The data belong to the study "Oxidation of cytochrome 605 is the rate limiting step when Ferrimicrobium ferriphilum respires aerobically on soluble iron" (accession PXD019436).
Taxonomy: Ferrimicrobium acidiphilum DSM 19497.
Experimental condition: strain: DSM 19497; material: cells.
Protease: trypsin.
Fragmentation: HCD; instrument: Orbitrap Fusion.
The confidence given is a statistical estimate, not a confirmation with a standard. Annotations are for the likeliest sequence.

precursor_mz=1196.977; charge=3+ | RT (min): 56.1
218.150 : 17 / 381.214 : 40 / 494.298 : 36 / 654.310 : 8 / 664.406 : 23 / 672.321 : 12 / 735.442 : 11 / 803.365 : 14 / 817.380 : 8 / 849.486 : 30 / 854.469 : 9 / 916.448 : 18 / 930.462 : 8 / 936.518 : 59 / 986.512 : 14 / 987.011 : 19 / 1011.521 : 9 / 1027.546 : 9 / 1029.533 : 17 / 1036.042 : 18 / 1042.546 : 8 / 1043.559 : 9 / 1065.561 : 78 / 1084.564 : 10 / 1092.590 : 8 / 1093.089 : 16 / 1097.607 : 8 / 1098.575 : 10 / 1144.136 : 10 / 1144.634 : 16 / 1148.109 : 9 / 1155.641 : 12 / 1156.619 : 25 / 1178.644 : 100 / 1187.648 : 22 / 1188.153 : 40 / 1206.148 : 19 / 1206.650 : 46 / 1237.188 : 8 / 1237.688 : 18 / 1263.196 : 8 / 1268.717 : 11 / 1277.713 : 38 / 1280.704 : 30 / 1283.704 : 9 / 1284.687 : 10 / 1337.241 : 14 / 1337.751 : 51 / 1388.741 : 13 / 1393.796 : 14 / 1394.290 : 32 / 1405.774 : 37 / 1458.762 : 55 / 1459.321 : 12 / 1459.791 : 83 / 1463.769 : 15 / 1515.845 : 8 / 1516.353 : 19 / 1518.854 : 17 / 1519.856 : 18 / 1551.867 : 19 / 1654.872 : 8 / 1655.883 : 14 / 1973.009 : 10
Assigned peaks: 218.150: y2, 381.214: y3, 494.298: y4, 664.406: y6, 735.442: y7, 849.486: y8, 936.518: y9, 1065.561: y10, 1178.644: y11, 1277.713: y12, 1405.774: y13, 1518.854: y14, 1144.136: y21++, 1187.648: y22++, 1237.188: y23++, 1280.704: y24++, 1337.241: y25++, 1393.796: y26++, 1459.321: y27++, 1515.845: y28++, 672.321: b7, 803.365: b8, 916.448: b9, 1029.533: b10, 1458.762: b14, 1654.872: b16, 986.512: b19++, 1036.042: b20++, 1092.590: b21++, 1156.619: b22++, 1206.148: b23++, 1388.741: y13-NH3, 654.310: b7-H2O, 1011.521: b10-H2O, 1148.109: b22-NH3++, 987.011: b19++ 13C, 1093.089: b21++ 13C, 1144.634: y21++ 13C, 1188.153: y22++ 13C, 1206.650: b23++ 13C, 1237.688: y23++ 13C, 1394.290: y26++ 13C, 1516.353: y28++ 13C, 1519.856: y14 13C, 1655.883: b16 13C
Hits: {"VDDGTALMLLSVSRPVSTEVIQVLESNAGIIYAK": "99%"}
Formula: C158H266N40O52S; Monoisotopic mass: 3587.9120 Da; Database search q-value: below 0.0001; Taxon: Ferrimicrobium acidiphilum; Measured neutral mass: 3587.909 Da; Order not fixed by the main ion series: V1-A6, P15-V16, S17-E19, G29-I30, A33-K34